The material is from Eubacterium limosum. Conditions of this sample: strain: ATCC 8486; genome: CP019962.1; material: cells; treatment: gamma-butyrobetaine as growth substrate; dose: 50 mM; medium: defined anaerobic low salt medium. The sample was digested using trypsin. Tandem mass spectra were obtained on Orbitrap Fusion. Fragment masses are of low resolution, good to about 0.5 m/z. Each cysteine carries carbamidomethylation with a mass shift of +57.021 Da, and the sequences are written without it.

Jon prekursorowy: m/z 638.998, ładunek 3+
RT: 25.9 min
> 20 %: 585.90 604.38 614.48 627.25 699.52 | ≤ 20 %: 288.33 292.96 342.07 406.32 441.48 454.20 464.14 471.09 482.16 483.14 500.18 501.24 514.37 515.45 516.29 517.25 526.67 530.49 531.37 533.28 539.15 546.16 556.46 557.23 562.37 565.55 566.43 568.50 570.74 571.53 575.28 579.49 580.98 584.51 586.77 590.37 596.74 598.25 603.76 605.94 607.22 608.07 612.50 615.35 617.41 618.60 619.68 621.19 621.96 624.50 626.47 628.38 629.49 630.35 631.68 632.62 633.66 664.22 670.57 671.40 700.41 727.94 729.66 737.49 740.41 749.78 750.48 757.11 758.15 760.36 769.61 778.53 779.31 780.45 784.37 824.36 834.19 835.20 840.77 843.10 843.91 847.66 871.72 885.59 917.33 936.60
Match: ETEGTGLSISEAGVPKPSR
Chance of being right: 0.99
PTMs: none
Calculated monoisotopic mass: 1913.9694 Da
Share of listed intensity explained: 22%
Bonds covered: 5 of 18
Order not shown by the fragments: E1-T2, G4-T5, G6-L7, S8-I9, S10-R19
Assignments: 514.37 [y(10)++]; 614.48 [y(12)++]; 699.52 [y(14)++]; 778.53 [y(16)++]; 843.10 [y(17)++]; 500.18 [b(5)-H2O]; 501.24 [b(5)-H2O M+1]